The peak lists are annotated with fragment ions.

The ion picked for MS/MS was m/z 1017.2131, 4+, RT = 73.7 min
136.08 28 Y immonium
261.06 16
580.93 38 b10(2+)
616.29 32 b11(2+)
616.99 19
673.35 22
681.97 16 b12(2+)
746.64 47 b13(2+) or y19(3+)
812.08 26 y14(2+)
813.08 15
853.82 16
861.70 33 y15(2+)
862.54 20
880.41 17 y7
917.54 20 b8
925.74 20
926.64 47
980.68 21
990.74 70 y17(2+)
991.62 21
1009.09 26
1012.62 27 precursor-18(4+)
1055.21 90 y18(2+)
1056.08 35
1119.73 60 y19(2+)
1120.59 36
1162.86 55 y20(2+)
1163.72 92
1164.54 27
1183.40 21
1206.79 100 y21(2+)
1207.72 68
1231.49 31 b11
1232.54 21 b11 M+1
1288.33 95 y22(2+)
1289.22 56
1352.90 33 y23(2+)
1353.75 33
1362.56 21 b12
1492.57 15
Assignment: KGELMENDQDAMEYSSEEEEVDLQTALTGYQTKQR [fairly high]
Modifications: none
Elemental formula: C168H265N45O68S2
Mass error: +3.2 ppm
Intensity explained: 58%
Bonds covered: 13 of 34
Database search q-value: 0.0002
Protein match: Probable ATP-dependent RNA helicase DDX46 (Ddx46, Q569Z5)
Stretches of unproven order: K1-D8, Q9-D10, D22-T28, G29-R35

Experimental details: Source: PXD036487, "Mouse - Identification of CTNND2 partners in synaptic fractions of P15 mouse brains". Sample organism: Mus musculus. The sample: strain: Swiss; material: brain synaptic membrane fraction; time: postnatal day 15. Proteolytic enzyme: trypsin. Instrument: Orbitrap Fusion; fragmentation: HCD. MS2 resolution: low (0.5 m/z tolerance).